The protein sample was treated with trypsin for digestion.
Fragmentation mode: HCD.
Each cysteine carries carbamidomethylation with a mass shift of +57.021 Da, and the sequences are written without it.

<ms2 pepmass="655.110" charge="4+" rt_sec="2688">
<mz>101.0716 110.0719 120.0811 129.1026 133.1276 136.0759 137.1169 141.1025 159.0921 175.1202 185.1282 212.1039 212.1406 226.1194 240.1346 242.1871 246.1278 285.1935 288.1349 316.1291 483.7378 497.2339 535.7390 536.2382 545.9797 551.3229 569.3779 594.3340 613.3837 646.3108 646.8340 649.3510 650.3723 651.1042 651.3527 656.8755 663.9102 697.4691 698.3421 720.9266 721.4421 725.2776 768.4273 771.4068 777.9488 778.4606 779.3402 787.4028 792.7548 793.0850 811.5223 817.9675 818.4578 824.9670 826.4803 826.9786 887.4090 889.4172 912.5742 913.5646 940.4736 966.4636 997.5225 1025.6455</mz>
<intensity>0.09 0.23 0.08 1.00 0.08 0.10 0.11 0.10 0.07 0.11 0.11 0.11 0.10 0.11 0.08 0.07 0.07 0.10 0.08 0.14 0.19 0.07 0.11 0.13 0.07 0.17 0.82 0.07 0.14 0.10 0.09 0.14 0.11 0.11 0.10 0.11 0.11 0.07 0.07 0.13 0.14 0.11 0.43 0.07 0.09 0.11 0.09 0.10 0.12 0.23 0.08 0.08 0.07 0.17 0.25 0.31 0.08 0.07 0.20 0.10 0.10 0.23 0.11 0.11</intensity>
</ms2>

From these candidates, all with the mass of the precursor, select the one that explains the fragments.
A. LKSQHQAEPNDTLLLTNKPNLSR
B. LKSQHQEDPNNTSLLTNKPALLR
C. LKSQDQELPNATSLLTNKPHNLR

B; LKSQHQEDPNNTSLLTNKPALLR.

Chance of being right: 99%
Explained peaks:
immonium Q	101.0716
immonium H	110.0719
y1	175.1202
b2	242.1871
y5++	285.1935
b8++	483.7378
y15+++	551.3229
y5	569.3779
b5	594.3340
y11++	613.3837
b11++	646.3108
y12++	663.9102
y6	697.4691
y13++	720.9266
y14++	777.9488
y21+++	792.7548
y21+++ 13C	793.0850
y7	811.5223
y15-NH3++	817.9675
y15++	826.4803
y15++ 13C	826.9786
y8	912.5742
b8	966.4636
y9	1025.6455